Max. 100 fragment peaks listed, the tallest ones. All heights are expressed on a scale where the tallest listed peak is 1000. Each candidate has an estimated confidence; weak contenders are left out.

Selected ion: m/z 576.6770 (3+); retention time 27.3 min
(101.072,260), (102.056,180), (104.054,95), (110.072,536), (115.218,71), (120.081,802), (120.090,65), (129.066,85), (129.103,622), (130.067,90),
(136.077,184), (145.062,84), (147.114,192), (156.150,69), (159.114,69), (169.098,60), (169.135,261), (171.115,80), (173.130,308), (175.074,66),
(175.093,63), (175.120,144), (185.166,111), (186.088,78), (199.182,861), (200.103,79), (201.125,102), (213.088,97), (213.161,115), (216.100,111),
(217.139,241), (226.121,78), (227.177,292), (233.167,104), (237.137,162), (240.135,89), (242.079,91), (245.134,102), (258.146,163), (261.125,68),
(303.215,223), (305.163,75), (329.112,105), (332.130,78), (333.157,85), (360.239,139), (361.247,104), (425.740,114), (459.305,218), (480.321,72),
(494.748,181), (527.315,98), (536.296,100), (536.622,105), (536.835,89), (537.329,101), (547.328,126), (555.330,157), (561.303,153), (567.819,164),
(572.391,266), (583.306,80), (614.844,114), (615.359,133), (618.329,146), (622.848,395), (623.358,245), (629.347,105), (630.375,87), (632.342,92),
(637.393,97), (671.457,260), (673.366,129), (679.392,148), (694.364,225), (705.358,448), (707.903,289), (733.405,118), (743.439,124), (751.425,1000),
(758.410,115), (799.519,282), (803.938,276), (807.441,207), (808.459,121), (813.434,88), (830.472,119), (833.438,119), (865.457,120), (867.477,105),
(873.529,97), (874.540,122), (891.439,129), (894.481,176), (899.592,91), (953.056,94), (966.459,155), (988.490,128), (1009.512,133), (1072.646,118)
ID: LLSGLGDSSVQVLVGRK
Probability correct: 99%
Molecular formula: C75H134N22O24
Monoisotopic mass: 1726.9941 Da
Mass error: +8.7 ppm
Taxon: Acididesulfobacillus acetoxydans
Fragment matches: 101.072 Q immonium | 129.103 y1-H2O | 147.114 y1 | 199.182 a2 | 227.177 b2 | 240.135 int(LSG-H2O) | 258.146 int(LSG) | 303.215 y2 | 360.239 y3 | 459.305 y4 | 536.835 y10(2+) | 572.391 y5 | 622.848 y12(2+) | 671.457 y6 | 679.392 y13(2+) | 707.903 y14(2+) | 751.425 y15(2+) | 799.519 y7 | 1072.646 y10
Probable co-eluting peptide: GSDSIM[+15.9949]WTLK (2+, m/z 577.29): 145.062 b2 | 361.247 y3 | 547.328 y4 | 694.364 y5 | 894.481 y7 | 1009.512 y8

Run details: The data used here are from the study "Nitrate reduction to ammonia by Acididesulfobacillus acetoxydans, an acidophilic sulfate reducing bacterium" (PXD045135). Taxonomy: Acididesulfobacillus acetoxydans. Conditions of this sample: strain: DSM 29876; material: cells; medium: anoxic basal medium with glycerol and yeast extract; time: mid-exponential phase; treatment: sulfate as electron acceptor (20 mM sulfate). Protease used: trypsin. Peptides were fragmented with HCD and the spectra were recorded on Orbitrap Exploris 480.